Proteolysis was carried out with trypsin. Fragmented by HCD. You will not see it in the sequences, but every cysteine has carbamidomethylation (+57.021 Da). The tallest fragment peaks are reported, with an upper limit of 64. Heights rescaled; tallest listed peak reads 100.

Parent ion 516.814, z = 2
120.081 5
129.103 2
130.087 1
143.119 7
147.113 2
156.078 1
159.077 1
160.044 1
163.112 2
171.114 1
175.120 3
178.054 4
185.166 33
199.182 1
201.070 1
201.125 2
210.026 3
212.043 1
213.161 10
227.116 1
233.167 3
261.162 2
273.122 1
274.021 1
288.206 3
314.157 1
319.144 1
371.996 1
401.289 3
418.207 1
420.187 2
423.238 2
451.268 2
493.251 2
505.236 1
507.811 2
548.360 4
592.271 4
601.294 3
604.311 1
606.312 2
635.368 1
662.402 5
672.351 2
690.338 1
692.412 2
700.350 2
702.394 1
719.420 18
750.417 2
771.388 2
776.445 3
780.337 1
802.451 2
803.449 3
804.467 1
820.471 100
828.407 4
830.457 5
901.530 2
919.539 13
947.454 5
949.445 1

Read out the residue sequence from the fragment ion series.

The precursor ion at m/z 516.814 carries charge 2+, so its neutral mass is 1031.613 Da.

Reading from the C-terminal end, the y series starts at water plus a proton (19.018):
y1 175.120: +156.102 = R
y2 288.206: +113.086 = L/I
y3 401.289: +113.083 = L/I
y4 548.360: +147.071 = F
y5 662.402: +114.042 = N
y6 719.420: +57.018 = G
y7 820.471: +101.051 = T
y8 919.539: +99.068 = V
What is left from the last y ion to MH+: 113.08 = L/I

The match is IVTGNFILR (calculated mass 1031.613 Da). The steps do not tell L from I, so the letters chosen there are not shown by the ladders.

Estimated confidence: high, 99%
Assigned peaks:
120.081: F immonium
159.077: int. TG
175.120: y1
185.166: a2
201.125: int. VT
213.161: b2
233.167: int. FI-CO
261.162: int. FI
273.122: int. TGN
288.206: y2
319.144: int. GNF
401.289: y3
420.187: int. TGNF
451.268: y8-H2O++
507.811: parent-H2O++
548.360: y4
662.402: y5
702.394: y6-NH3
719.420: y6
803.449: y7-NH3
820.471: y7
901.530: y8-H2O
919.539: y8